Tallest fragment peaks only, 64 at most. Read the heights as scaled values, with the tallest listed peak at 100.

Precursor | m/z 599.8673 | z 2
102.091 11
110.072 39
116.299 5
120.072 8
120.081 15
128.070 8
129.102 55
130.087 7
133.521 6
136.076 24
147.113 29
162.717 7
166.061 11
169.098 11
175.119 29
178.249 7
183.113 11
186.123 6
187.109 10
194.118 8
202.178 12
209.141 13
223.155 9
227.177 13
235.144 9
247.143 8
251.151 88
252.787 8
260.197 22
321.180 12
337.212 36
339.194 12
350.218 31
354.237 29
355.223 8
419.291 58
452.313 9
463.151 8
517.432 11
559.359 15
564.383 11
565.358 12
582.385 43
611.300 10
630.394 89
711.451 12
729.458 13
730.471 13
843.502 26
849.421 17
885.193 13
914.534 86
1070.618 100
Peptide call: KGVANVAAISLR, 0.99
Chemical formula: C52H95N17O15
Monoisotopic mass: 1197.7194 Da
Mass error: +0.6 ppm
Matched intensity: 33%
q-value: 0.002
Observed mass: 1197.720 Da
Residues the ladder does not order: A8-L11
Marked peaks:
102.091 11 ?
110.072 39 ?
116.299 5 ?
120.072 8 ?
120.081 15 ?
128.070 8 ?
129.102 55 ?
130.087 7 ?
133.521 6 ?
136.076 24 ?
147.113 29 ?
162.717 7 ?
166.061 11 ?
169.098 11 b2-NH3
175.119 29 y1
178.249 7 ?
183.113 11 ?
186.123 6 b2
187.109 10 ?
194.118 8 ?
202.178 12 ?
209.141 13 ?
223.155 9 ?
227.177 13 ?
235.144 9 ?
247.143 8 ?
251.151 88 ?
252.787 8 ?
260.197 22 ?
321.180 12 ?
337.212 36 ?
339.194 12 ?
350.218 31 ?
354.237 29 ?
355.223 8 ?
419.291 58 ?
452.313 9 ?
463.151 8 ?
517.432 11 ?
559.359 15 y5
564.383 11 ?
565.358 12 ?
582.385 43 ?
611.300 10 ?
630.394 89 y6
711.451 12 y7-H2O
729.458 13 y7
730.471 13 ?
843.502 26 y8
849.421 17 ?
885.193 13 ?
914.534 86 y9
1070.618 100 y11

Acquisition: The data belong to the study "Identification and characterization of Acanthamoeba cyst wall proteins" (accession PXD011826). The sample analysed here came from Acanthamoeba castellanii str. Neff. The sample: strain: Neff; material: purified mature cyst walls. Proteolysis: trypsin.